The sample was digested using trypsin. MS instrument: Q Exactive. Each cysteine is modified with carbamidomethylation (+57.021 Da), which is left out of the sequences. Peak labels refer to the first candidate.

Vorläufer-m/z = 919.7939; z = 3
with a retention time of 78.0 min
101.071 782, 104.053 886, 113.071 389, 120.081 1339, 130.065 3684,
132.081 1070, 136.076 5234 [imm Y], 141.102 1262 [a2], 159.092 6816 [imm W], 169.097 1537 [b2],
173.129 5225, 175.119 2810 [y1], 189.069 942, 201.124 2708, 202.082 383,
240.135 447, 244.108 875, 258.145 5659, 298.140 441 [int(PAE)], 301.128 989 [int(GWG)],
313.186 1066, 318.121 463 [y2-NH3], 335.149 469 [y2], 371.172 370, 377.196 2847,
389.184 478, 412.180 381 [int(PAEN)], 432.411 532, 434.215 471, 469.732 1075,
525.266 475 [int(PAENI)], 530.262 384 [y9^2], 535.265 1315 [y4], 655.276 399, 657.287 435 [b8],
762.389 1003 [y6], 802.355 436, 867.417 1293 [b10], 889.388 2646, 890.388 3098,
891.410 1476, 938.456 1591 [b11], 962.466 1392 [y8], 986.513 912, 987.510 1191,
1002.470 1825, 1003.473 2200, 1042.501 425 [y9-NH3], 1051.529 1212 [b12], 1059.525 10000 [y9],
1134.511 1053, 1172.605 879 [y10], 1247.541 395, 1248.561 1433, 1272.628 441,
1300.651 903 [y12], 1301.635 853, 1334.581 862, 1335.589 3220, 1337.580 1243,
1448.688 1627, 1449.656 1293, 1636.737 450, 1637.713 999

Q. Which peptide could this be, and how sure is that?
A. APSAGTDGPLALYGWGALPAENISLCR
Est. probability: 98%
Further peaks fit a co-eluting peptide: TVGMLSNMISFYDMAR (2+), giving 201.124 b2 | 258.145 b3 | 377.196 y3 | 389.184 b4 | 802.355 y6 | 889.388 y7 | 1002.470 y8 | 1334.581 y11